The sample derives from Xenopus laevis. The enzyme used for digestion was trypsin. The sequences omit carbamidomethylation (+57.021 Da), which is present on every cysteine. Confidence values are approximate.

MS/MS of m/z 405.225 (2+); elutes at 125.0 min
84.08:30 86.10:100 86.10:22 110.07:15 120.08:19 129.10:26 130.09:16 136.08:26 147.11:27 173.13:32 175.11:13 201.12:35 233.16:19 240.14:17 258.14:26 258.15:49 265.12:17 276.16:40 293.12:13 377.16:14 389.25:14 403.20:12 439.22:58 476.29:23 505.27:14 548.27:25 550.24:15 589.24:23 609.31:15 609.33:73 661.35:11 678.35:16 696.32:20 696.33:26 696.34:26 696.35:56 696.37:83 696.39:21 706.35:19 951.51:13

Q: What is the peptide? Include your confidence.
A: LSGIYEK
Reliability: near certain, 99%
Runners-up: none in contention

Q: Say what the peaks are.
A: y1 = 147.11, y2 = 276.16, y3 = 439.22, y5 = 609.33, y6 = 696.35, b2 = 201.12, b3 = 258.15, y1-H2O = 129.10, y1-NH3 = 130.09, y6-H2O = 678.35, b3-H2O = 240.14, a2 = 173.13, int(YE-CO) = 265.12, int(YE) = 293.12, Imm-K-NH3 = 84.08, Imm-L/I = 86.10, Imm-Y = 136.08